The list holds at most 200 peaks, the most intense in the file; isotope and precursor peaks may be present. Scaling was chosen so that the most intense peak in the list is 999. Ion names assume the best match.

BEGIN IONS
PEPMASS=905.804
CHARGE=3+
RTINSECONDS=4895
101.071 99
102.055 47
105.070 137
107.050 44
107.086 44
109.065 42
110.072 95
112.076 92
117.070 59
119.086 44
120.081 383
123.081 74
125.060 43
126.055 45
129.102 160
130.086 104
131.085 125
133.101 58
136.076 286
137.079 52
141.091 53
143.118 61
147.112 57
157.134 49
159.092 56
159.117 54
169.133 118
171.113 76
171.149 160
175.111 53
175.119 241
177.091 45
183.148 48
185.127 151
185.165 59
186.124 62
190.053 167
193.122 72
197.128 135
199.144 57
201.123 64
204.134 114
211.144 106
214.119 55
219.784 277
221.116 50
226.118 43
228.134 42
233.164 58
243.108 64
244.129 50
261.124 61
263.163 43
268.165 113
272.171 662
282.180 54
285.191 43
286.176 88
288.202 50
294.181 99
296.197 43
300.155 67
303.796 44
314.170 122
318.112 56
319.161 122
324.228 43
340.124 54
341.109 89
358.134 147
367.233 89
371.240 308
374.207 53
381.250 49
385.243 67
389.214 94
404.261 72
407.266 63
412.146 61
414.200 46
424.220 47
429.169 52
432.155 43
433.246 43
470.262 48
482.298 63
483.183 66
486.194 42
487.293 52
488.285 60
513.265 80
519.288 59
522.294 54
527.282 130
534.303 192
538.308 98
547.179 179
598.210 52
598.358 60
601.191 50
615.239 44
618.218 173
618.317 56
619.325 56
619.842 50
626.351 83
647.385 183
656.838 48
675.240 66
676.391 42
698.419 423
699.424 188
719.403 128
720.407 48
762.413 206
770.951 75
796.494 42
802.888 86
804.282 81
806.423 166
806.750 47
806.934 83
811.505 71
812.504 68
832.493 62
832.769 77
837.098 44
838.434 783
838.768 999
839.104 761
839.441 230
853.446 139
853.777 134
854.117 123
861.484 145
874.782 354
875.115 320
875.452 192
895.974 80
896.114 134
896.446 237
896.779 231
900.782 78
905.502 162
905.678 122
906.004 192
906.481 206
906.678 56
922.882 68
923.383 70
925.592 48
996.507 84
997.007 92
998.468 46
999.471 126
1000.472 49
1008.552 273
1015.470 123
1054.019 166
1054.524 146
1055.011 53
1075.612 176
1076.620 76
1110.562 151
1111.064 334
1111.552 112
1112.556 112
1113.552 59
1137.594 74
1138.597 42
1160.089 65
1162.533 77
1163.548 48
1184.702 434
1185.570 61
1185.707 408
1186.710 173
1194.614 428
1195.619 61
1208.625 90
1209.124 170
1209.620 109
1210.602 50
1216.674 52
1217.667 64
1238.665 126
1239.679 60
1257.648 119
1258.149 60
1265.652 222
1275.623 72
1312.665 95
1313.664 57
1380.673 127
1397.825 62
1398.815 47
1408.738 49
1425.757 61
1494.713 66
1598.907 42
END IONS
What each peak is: 120.081 immonium F | 136.076 immonium Y | 137.079 immonium Y+i | 175.119 y1 | 300.155 b3 | 404.261 y3 | 519.288 y4 | 538.308 y9^2 | 619.842 y10^2 | 676.391 y11^2 | 719.403 y6 | 720.407 y6+i | 832.493 y7 | 838.434 y22^3 | 838.768 y22^3+i | 839.104 y22^3+2i | 839.441 y22^3+3i | 996.507 y17^2 | 997.007 y17^2+i | 1054.019 y18^2 | 1054.524 y18^2+i | 1075.612 y9 | 1076.620 y9+i | 1110.562 y19^2 | 1111.064 y19^2+i | 1160.089 y20^2 | 1208.625 y21^2 | 1209.124 y21^2+i | 1209.620 y21^2+2i | 1238.665 y10 | 1239.679 y10+i
Proposed peptides: {"TTPPVLDSDGSFFLYSRLTVDK(me)SR": "70%"}
Precursor neutral mass: 2714.390 Da

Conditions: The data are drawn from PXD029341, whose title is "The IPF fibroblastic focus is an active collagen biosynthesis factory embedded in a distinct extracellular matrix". The sample analysed here came from Homo sapiens. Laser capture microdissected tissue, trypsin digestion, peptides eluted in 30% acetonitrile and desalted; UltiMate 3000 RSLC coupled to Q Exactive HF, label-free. Recorded for this sample: material: lung tissue, laser capture microdissected; clinical group: idiopathic pulmonary fibrosis. Protein digestion was performed with trypsin. Peptides were fragmented with HCD and the spectra were recorded on Q Exactive HF.